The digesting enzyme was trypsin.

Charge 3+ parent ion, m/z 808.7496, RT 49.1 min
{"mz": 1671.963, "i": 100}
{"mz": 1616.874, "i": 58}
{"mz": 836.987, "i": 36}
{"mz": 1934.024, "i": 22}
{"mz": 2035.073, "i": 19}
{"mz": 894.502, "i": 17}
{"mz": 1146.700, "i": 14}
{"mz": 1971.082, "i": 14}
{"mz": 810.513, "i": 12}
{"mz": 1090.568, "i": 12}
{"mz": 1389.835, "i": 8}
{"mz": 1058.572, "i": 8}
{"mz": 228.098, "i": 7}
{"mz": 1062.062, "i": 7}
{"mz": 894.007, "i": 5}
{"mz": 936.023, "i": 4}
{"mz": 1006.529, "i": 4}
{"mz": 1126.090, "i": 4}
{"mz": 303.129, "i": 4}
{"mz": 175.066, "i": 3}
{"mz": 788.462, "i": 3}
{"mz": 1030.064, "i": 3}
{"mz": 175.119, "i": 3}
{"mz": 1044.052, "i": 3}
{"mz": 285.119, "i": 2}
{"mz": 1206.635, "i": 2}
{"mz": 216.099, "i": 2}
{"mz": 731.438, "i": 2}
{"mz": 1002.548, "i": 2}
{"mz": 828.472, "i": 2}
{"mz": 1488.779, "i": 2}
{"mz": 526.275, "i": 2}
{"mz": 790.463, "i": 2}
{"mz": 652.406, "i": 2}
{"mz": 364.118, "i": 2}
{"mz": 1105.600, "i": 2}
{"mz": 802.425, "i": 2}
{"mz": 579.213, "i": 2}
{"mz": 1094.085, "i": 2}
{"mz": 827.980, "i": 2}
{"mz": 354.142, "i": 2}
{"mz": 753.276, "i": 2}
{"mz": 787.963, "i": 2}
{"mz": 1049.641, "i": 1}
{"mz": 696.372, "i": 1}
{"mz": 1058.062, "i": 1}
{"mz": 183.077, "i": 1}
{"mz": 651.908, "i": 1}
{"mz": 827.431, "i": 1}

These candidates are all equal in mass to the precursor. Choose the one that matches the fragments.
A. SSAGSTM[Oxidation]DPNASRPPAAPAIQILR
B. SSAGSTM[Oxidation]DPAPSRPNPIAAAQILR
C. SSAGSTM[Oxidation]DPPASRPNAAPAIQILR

Final answer: A, SSAGSTM[Oxidation]DPNASRPPAAPAIQILR.

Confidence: very high, 99%
Peak annotations: 175.119 y1; 216.099 int(SAG); 228.098 b3-H2O; 285.119 b4-H2O; 303.129 b4; 364.118 int(TM[Oxidation]D); 526.275 int(PNASR); 651.908 y12++; 753.276 b8; 787.963 y15++; 810.513 y7; 827.980 y16-NH3++; 894.007 y17++; 1049.641 y10; 1146.700 y11; 1389.835 y13; 1671.963 y16; 1934.024 y18; 1971.082 y19-CH4SO; 2035.073 y19